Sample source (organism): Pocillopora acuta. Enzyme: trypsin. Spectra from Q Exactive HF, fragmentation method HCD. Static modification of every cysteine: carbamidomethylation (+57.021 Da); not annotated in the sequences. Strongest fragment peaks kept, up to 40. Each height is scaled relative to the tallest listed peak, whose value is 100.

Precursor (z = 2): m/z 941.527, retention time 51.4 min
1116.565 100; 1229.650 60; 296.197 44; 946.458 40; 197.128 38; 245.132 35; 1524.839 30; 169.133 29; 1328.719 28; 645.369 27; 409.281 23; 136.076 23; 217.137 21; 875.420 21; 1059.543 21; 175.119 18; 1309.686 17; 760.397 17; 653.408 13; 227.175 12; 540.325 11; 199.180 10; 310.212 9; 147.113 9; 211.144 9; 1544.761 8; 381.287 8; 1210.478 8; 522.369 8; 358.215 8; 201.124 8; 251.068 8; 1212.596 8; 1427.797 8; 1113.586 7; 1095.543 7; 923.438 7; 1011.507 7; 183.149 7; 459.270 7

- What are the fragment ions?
  internal-PV-28 169.133
y1 175.119
internal-LP-28 183.149
internal-PV 197.128
internal-LP 211.144
a2 217.137
b2 245.132
internal-PVV 296.197
internal-LPV 310.212
b3 358.215
internal-LPVV 409.281
y4 459.270
y6 645.369
b6 653.408
y7 760.397
y8 875.420
y9 946.458
y10 1059.543
y11 1116.565
y12 1229.650
y13 1328.719
y14 1427.797
y15 1524.839

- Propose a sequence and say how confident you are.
  1) LMLPVVIGLADDSVANVR (99%)

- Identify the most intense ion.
  Assignment for m/z 1116.565: y11, i.e. the last 11 residues (GLADDSVANVR), charge 1+.

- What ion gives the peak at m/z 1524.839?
  Identity of m/z 1524.839: y15 - the last 15 residues (PVVIGLADDSVANVR), charge 1+.

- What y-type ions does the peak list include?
  y1, y4, y6, y7, y8, y9, y10, y11, y12, y13, y14 and y15.

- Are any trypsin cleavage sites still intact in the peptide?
  No.